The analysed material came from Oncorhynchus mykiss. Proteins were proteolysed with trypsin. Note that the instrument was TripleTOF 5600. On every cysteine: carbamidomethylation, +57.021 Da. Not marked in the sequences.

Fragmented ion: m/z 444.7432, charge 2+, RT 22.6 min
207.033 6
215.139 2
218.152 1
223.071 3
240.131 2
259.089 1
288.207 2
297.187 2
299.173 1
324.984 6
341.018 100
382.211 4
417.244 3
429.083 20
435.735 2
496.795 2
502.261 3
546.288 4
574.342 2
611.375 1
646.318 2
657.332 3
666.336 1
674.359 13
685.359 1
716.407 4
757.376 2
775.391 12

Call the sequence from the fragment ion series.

The precursor ion at m/z 444.7432 carries charge 2+, so its neutral mass is 887.472 Da.

Reading from the C-terminal end, the y series starts at water plus a proton (19.018):
y2 288.207: +269.189 = a gap that could be L/I + R
y3 417.244: +129.037 = E
y4 546.288: +129.044 = E
y5 674.359: +128.071 = Q
y6 775.391: +101.032 = T
From the last y ion to the intact peptide (MH+): 113.09 = L/I

From these steps alone: LTQEE[269.189]. L = Leu or Ile.

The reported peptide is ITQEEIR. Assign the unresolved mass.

IR accounts for the 269.189 gap (calc. 269.185).
Calculated mass 887.471 Da; observed 887.472 Da.

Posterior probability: 90%
Also possible: LTQEELR (5%)
Identified fragments (top candidate):
674.359: y5
775.391: y6
546.288: y4
417.244: y3
657.332: y5-NH3
215.139: b2
288.207: y2
435.735: precursor-H2O²⁺
757.376: y6-H2O